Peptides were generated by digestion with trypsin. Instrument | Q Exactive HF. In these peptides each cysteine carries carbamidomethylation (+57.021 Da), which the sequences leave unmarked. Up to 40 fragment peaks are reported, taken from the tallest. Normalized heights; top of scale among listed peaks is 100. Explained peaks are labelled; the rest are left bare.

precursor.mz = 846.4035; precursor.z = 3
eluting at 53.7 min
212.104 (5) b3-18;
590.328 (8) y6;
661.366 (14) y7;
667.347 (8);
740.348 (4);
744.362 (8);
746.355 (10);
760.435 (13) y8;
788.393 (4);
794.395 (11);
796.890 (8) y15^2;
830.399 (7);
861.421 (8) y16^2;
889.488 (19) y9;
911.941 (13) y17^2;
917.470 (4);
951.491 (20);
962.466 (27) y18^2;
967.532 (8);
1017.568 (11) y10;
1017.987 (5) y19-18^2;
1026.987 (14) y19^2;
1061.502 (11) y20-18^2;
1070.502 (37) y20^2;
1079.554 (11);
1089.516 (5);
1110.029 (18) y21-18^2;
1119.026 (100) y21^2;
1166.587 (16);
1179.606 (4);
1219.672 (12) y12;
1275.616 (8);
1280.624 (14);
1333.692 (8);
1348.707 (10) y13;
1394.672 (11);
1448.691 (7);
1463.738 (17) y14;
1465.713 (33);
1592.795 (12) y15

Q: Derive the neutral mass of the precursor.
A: M = (m/z − 1.00728) × 3 = 2536.189 Da.

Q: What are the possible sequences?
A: AASAPSETTEEDETTKEVAGSAVTR
Confidence: confident, 99%
Alternatives: none found

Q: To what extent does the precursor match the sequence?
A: m/z calculated: 846.3998. Resulting error: +4.3 ppm.

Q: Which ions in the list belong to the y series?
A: y6, y7, y8, y9, y10, y12, y13, y14, y15, y16, y17, y18, y19, y20 and y21.